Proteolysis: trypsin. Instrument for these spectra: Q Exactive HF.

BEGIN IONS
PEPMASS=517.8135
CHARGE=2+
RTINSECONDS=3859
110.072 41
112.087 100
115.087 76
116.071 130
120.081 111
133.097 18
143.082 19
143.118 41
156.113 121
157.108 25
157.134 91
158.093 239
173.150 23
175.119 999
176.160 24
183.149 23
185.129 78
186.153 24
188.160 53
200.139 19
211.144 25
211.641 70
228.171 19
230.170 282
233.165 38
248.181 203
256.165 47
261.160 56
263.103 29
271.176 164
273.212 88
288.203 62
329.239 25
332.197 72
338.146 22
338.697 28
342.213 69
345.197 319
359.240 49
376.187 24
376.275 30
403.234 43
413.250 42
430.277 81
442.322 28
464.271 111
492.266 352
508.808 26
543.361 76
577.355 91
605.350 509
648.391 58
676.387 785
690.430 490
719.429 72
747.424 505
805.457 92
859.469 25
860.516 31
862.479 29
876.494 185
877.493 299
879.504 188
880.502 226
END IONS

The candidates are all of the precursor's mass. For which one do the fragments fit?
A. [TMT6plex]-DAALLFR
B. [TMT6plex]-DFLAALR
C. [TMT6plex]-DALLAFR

Answer B: [TMT6plex]-DFLAALR. b and y ions matched: 4 for A, 12 for B and 4 for C.

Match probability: 99%
Assigned peaks:
- R-NH3 immonium, 112.087
- int. AA-CO, 115.087
- F immonium, 120.081
- int. AA, 143.082
- y1-H2O, 157.108
- int. LA-CO, 157.134
- y1-NH3, 158.093
- y1, 175.119
- int. LA, 185.129
- whole tag, 230.170
- int. FL-CO, 233.165
- int. LAA, 256.165
- int. FL, 261.160
- y2-NH3, 271.176
- y2, 288.203
- int. FLA, 332.197
- y3-NH3, 342.213
- b1, 345.197
- y3, 359.240
- int. FLAA, 403.234
- y4-NH3, 413.250
- y4, 430.277
- a2, 464.271
- b2, 492.266
- prec-H2O++, 508.808
- y5, 543.361
- a3, 577.355
- b3, 605.350
- a4, 648.391
- b4, 676.387
- y6, 690.430
- a5, 719.429
- b5, 747.424
- b6, 860.516